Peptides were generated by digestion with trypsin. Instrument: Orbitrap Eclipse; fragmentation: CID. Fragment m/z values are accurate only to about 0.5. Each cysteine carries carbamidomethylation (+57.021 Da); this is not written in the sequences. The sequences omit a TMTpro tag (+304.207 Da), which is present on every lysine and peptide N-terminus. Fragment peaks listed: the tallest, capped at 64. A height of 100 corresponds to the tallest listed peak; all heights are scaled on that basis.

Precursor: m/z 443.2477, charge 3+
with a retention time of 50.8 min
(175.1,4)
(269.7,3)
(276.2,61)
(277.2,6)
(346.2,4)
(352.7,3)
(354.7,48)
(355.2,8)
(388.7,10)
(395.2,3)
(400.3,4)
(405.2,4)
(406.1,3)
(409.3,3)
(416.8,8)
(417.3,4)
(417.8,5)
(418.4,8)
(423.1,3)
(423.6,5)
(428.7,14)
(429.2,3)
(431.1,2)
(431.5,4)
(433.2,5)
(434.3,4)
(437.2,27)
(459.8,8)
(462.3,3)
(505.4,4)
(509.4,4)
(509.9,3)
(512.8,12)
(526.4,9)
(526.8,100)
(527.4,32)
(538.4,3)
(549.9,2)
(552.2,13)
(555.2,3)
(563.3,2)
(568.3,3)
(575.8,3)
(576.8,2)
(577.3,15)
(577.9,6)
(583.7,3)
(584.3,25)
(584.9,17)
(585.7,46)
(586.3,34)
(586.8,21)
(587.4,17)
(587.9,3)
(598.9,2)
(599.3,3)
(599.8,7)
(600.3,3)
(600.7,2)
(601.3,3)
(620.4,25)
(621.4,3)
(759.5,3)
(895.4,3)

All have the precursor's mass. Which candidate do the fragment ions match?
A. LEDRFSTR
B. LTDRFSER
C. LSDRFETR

LSDRFETR (C).

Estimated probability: 99%
Peaks accounted for: y1 +R (175.1), y2 +T (276.2), y3 +E (405.2), y4 +F (552.2), y5 2+ +R (354.7), b1 +L (418.4), b2 +S (505.4), b3 +D (620.4), b4 2+ +R (388.7), b5 2+ +F (462.3), b6 2+ +E (526.8), b7 2+ +T (577.3), precursor-H2O 3+ (437.2), b3 M+1 (621.4)